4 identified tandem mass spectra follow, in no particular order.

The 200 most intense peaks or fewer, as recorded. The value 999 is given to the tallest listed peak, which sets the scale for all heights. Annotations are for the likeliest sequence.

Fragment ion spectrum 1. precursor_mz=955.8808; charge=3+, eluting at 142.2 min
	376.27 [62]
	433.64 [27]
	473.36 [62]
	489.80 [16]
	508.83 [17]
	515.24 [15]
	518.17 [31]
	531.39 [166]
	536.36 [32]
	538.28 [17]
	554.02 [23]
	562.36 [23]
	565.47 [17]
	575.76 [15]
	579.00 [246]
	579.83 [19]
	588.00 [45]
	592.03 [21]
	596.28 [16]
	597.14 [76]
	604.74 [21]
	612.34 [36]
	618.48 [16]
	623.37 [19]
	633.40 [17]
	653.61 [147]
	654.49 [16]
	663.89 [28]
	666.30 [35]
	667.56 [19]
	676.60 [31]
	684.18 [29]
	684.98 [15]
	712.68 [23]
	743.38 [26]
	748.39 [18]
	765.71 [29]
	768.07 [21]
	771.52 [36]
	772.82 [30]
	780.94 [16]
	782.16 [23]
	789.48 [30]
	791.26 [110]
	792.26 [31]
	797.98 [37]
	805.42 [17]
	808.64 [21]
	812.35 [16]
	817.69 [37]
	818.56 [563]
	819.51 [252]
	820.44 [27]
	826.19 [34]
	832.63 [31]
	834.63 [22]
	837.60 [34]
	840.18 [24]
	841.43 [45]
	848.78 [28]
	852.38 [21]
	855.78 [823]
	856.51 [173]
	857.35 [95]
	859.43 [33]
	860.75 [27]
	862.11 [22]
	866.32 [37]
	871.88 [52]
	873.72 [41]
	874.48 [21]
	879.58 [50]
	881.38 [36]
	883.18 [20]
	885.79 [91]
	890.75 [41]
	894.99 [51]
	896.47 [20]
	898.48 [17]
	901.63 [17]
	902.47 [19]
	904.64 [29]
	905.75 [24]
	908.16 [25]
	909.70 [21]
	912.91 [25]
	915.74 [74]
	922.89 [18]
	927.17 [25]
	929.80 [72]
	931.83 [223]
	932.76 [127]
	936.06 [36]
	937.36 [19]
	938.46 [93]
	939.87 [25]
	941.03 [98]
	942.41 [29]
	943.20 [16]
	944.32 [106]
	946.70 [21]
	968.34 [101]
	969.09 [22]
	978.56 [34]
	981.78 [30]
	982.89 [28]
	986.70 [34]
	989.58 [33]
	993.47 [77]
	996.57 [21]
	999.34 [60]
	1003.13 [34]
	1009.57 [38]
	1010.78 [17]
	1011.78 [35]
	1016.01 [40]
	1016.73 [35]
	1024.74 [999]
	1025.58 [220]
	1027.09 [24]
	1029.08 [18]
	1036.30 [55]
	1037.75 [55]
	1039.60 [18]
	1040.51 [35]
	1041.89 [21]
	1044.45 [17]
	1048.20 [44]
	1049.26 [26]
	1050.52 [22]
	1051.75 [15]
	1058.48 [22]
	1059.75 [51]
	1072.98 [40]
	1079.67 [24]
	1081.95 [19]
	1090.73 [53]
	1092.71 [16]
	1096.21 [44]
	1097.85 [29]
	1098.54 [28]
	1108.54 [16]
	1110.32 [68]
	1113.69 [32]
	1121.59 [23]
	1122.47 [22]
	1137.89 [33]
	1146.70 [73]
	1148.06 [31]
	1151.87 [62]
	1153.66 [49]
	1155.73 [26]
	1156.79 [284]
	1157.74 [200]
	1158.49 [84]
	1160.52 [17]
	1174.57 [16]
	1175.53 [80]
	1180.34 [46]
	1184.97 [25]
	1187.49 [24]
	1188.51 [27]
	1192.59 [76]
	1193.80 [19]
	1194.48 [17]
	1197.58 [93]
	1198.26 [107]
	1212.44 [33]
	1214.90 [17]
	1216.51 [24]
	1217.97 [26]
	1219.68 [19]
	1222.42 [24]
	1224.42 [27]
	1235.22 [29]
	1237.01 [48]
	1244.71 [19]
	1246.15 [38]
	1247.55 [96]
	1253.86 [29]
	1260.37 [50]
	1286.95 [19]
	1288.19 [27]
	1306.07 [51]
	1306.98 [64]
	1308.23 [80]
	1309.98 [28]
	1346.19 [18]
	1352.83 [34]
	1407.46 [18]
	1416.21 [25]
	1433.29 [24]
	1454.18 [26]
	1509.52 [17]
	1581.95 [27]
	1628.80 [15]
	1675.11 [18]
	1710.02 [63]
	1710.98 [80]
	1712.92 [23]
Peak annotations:
* 376.27 = y1 +K[TMT6plex]
* 473.36 = y2 +P
* 818.56 = y5 +PFT
* 931.83 = y6 +L
* 1059.75 = y8 +GA
* 1156.79 = y9 +P
* 579.00 = y9^2
* 879.58 = b6
* 978.56 = b7 +V
* 1079.67 = b8 +T
* 653.61 = b10^2 +II
* 791.26 = b12^2 +FQ
* 1710.02 = b13 +E
* 855.78 = b13^2
* 968.34 = b16^2 +PGA
* 1024.74 = b17^2 +L
* 1197.58 = b20^2 +PFT
* 819.51 = y5 M+1
* 1157.74 = y9 M+1
* 1710.98 = b13 M+1
Putative IDs:
#1 [TMT6plex]-HIGNDIVTIIFQEPGALPFTPK[TMT6plex] (99%)
Calculated monoisotopic mass: 2864.6206 Da; Order not fixed by the main ion series: H1-I6, F11-Q12, G15-A16, P18-T20

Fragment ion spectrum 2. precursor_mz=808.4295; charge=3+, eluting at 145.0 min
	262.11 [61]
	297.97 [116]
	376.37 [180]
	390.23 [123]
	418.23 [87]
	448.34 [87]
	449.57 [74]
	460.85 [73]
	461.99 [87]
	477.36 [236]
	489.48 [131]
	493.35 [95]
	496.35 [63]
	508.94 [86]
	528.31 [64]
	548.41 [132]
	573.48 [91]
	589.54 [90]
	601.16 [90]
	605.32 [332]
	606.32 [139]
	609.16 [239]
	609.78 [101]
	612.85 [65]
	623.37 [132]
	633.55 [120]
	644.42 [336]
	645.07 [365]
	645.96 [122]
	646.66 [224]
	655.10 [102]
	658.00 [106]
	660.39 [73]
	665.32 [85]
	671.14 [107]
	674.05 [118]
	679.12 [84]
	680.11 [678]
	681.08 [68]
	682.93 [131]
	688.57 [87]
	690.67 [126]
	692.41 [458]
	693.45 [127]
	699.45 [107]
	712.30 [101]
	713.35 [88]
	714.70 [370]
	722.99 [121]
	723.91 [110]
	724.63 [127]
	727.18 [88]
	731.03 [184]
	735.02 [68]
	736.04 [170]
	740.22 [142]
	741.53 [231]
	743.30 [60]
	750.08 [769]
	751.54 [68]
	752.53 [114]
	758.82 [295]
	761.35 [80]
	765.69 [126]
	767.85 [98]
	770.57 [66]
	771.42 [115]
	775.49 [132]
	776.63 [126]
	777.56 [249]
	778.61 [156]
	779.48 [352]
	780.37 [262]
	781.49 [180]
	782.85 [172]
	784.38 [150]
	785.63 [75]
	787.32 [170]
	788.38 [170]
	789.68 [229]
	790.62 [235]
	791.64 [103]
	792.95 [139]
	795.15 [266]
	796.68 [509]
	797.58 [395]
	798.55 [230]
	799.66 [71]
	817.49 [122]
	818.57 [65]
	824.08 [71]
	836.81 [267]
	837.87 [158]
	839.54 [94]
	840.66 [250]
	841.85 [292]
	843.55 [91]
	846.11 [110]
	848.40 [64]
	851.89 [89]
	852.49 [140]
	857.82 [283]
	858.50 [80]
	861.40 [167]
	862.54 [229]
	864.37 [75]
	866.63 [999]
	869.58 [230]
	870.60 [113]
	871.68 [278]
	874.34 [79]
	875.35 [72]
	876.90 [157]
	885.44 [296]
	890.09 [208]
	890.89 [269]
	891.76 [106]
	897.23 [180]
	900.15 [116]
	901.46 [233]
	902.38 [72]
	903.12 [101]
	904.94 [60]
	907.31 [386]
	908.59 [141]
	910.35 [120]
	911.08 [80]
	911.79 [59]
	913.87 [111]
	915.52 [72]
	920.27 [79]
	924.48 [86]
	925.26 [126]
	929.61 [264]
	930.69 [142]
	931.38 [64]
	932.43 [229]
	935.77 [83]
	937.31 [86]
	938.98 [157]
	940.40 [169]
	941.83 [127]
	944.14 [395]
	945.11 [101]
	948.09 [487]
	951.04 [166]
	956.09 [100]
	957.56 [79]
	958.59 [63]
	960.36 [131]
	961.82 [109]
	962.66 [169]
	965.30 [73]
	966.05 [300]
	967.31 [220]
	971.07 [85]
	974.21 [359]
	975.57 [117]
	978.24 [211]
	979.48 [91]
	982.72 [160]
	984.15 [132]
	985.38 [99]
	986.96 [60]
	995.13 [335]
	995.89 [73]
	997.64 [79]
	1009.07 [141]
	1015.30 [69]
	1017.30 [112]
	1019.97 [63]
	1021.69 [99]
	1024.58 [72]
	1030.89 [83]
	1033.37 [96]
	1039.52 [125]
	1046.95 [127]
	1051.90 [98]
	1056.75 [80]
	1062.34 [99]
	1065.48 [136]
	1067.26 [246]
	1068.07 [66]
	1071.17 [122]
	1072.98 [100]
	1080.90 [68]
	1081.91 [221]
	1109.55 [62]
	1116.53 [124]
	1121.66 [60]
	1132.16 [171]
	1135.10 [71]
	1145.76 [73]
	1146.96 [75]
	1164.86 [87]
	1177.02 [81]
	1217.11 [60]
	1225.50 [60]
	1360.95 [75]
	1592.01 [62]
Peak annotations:
* 262.11 = y2 +SR
* 390.23 = y3 +Q
* 477.36 = y4 +S
* 548.41 = y5 +A
* 605.32 = y6 +G
* 692.41 = y7 +S
* 779.48 = y8 +S
* 907.31 = y9 +Q
* 1065.48 = y11 +SA
* 699.45 = b5
* 770.57 = b6 +A
* 869.58 = b7 +V
* 1145.76 = b9 +FE
* 644.42 = b11^2 +AA
* 680.11 = b12^2 +A
* 866.63 = b16^2
* 974.21 = b19^2 +SGA
* 761.35 = y8-H2O
* 752.53 = b6-H2O
* 714.70 = b13-H2O^2
* 750.08 = b14-H2O^2
* 606.32 = y6 M+1
* 693.45 = y7 M+1
* 870.60 = b7 M+1
Putative IDs:
#1 [TMT6plex]-IGSVLAVFEAAASAQSSGASQSR (90%)
Calculated monoisotopic mass: 2422.2655 Da; Order not fixed by the main ion series: I1-L5, F8-E9, S13-A14, S22-R23

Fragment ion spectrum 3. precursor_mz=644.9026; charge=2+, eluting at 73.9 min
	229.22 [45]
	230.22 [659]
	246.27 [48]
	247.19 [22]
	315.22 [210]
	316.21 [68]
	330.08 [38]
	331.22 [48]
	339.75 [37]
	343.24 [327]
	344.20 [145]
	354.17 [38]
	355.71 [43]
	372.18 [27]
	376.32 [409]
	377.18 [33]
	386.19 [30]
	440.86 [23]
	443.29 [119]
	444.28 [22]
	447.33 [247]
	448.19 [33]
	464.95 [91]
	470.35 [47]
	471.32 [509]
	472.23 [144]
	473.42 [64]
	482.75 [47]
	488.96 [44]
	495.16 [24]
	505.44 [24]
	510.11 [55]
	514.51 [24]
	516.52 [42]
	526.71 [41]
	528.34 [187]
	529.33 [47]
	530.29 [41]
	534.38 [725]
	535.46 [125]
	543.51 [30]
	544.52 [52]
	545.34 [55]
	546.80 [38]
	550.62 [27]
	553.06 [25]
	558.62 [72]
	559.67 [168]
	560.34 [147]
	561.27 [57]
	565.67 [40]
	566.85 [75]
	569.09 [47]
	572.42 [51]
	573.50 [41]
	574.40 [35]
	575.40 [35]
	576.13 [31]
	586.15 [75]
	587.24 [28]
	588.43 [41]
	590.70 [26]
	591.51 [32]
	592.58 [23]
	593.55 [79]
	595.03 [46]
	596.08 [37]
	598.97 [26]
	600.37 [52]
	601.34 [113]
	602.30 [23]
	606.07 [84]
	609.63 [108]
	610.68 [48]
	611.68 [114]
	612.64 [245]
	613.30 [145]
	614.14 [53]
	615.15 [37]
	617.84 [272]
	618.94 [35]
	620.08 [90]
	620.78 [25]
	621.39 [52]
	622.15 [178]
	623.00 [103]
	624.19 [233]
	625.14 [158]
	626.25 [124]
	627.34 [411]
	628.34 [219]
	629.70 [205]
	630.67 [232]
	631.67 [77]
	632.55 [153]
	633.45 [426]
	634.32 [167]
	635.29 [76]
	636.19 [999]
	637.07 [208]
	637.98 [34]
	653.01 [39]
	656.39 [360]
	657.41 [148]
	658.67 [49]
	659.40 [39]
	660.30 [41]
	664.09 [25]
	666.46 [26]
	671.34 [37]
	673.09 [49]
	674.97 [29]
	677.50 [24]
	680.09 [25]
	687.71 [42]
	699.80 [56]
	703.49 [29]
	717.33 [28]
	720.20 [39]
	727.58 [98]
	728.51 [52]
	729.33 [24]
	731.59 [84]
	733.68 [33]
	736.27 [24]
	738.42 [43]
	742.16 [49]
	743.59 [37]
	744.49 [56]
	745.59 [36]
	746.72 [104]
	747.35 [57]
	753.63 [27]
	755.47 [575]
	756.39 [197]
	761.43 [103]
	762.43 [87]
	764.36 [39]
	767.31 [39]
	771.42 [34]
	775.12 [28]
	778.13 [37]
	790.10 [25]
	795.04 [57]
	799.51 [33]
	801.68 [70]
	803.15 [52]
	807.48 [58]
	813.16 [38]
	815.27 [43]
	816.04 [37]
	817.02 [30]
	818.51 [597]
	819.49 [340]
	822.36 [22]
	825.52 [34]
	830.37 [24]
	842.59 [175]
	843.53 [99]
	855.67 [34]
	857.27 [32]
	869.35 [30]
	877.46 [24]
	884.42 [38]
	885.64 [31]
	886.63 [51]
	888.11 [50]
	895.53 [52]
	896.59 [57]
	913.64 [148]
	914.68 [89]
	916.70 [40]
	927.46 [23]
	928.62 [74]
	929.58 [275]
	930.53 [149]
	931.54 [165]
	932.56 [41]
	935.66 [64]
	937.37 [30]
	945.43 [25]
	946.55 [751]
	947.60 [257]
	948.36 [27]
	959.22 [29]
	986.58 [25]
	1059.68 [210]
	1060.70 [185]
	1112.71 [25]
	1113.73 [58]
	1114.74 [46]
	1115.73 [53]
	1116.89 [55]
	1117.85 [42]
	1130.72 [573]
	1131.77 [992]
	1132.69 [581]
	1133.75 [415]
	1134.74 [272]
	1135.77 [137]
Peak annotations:
* 376.32 = y1 +K[TMT6plex]
* 447.33 = y2 +A
* 534.38 = y3 +S
* 633.45 = y4 +V
* 761.43 = y5 +Q
* 818.51 = y6 +G
* 946.55 = y7 +Q
* 343.24 = b1 +[TMT6plex]-L
* 471.32 = b2 +Q
* 528.34 = b3 +G
* 656.39 = b4 +Q
* 755.47 = b5 +V
* 842.59 = b6 +S
* 913.64 = b7 +A
* 929.58 = y7-NH3
* 738.42 = b5-NH3
* 825.52 = b6-NH3
* 895.53 = b7-H2O
* 315.22 = a1
* 443.29 = a2
* 636.19 = precursor-H2O^2
* 377.18 = y1 M+1
* 448.19 = y2 M+1
* 472.23 = b2 M+1
* 529.33 = b3 M+1
* 535.46 = y3 M+1
* 634.32 = y4 M+1
* 657.41 = b4 M+1
* 756.39 = b5 M+1
* 819.49 = y6 M+1
* 843.53 = b6 M+1
* 914.68 = b7 M+1
* 930.53 = y7-NH3 M+1
* 947.60 = y7 M+1
Putative IDs:
#1 [TMT6plex]-LQGQVSAK[TMT6plex] (99%)
Calculated monoisotopic mass: 1287.7916 Da; Order not fixed by the main ion series: none

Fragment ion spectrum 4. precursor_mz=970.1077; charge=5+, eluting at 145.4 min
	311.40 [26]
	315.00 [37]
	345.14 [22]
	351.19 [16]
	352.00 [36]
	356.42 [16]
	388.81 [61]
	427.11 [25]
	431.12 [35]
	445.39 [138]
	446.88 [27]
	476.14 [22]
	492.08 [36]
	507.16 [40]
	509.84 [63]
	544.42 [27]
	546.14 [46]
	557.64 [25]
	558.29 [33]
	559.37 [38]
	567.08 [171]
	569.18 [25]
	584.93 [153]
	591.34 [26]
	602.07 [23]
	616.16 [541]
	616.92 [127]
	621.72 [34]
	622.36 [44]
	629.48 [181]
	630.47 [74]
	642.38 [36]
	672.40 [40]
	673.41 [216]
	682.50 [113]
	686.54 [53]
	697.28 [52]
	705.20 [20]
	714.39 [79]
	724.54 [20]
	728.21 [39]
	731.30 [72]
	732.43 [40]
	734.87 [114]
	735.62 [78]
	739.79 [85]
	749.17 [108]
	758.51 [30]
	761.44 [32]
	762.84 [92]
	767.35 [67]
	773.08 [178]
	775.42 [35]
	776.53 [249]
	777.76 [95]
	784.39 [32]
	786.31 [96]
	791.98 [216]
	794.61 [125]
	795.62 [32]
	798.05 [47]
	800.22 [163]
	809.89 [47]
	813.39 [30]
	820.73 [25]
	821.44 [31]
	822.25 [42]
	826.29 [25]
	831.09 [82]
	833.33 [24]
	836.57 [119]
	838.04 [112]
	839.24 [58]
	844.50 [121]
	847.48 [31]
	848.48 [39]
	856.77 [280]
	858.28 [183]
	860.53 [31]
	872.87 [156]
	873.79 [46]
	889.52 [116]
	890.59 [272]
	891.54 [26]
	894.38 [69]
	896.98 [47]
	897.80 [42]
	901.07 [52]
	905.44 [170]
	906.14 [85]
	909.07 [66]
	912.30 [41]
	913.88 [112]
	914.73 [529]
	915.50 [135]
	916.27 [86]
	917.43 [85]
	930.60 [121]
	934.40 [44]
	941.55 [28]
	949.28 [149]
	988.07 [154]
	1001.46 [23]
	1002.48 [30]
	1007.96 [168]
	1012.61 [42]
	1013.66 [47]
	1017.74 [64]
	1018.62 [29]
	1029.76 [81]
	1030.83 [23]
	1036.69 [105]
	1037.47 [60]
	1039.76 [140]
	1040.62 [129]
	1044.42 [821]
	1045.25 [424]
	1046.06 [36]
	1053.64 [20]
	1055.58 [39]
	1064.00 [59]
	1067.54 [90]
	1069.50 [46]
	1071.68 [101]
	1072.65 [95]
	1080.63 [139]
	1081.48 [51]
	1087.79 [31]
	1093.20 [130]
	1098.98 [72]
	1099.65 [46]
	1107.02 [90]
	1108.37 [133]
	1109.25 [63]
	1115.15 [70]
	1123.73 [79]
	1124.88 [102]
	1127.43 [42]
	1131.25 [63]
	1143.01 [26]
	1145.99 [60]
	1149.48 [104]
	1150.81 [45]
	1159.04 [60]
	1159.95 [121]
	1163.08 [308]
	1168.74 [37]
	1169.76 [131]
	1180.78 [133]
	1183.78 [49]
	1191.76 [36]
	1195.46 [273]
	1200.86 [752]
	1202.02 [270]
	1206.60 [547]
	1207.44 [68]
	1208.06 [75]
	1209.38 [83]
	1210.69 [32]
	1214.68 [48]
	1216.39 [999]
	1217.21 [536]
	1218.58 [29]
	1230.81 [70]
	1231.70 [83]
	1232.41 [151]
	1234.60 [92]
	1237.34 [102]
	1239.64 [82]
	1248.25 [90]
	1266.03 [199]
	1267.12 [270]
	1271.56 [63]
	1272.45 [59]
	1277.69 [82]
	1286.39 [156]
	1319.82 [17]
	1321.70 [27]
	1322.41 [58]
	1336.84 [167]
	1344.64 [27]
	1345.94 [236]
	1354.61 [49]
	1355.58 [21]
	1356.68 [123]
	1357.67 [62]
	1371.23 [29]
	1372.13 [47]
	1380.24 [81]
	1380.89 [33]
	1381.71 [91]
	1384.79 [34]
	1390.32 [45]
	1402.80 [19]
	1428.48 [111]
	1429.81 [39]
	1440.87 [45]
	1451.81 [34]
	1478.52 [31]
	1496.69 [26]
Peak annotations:
* 791.98 = y13^2
* 1216.39 = y20^2
* 1380.24 = y24^2
* 1206.60 = y31^3
* 558.29 = b3 +[TMT6plex]-TNI
* 629.48 = b4 +A
* 776.53 = b5 +F
* 889.52 = b6 +L
* 1017.74 = b7 +Q
* 1230.81 = b9 +NV
* 616.16 = b9^2
* 836.57 = y7-H2O
* 445.39 = b2 or b6^2
* 1266.03 = y21^2 or b21^2
* 630.47 = b4 M+1
* 1018.62 = b7 M+1
Putative IDs:
#1 [TMT6plex]-TNIAFLQNVLNNQQFLAGTVDTQFIDENPELFQLRPAQNR (90%)
Calculated monoisotopic mass: 4845.5041 Da; Order not fixed by the main ion series: T1-I3, N8-V9, L10-L16, A17-V20, D21-E27, N28-R40

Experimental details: The biological material was derived from Homo sapiens. Proximity-labeling proteomics compared the interaction partners of the closely related G protein subunits Gαi1 and Gαi2 to explain why Gαi1 engages targets such as PDZ-RhoGEF more strongly. Labeled proteins were digested on bead, multiplexed with TMT 11-plex and fractionated, so each run mixes all conditions. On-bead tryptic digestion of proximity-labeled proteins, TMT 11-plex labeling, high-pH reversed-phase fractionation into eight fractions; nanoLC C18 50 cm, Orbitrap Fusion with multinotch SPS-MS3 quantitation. Digestion enzyme: trypsin. Recorded with CID fragmentation (instrument: Orbitrap Fusion). The fragment scans are low resolution (about ±0.5 m/z).